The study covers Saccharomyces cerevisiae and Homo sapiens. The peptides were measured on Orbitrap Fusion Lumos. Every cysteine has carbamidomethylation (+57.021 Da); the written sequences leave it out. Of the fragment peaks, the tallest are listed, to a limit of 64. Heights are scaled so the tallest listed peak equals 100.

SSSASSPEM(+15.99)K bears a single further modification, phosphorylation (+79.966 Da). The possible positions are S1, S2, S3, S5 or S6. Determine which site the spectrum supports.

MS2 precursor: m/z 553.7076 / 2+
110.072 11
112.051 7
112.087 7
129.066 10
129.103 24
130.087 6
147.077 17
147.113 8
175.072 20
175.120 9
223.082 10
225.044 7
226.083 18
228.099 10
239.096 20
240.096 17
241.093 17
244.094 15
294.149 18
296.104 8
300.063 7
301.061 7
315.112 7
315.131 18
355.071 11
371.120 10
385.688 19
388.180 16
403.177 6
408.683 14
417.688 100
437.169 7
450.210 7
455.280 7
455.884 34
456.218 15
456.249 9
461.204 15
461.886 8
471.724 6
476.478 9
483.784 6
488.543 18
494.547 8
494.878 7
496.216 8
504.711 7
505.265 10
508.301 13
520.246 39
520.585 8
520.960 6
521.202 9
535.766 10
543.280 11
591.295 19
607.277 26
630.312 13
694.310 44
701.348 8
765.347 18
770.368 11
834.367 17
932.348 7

Site = S3; peptide = SSS(+79.97)ASSPEM(+15.99)K. The fragment evidence, b(2) at 175.072 and y(8) at 932.348, agrees with S3 but not with S2. What is seen for b(2) at 175.072 and y(8) at 932.348 fits S3 and does not fit S1. y(6) at 694.310 and y(7) at 765.347 will fit S3 but will not fit S5.

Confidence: 0.98
What each peak is: y(1) 147.113, y(2) 294.149, y(4) 520.246, y(5) 607.277, y(6) 694.310, y(7) 765.347, y(8) 932.348, b(2) 175.072, y(1)-H2O 129.103, y(1)-NH3 130.087, y(4)-CH4SO 456.249, y(5)-CH4SO 543.280, y(6)-CH4SO 630.312, y(7)-CH4SO 701.348, y(8)-H3PO4 834.367, y(8)-H3PO4++ 417.688, y(9)-H3PO4++ 461.204, b(3)-H3PO4 244.094, b(4)-H3PO4 315.131, a(2) 147.077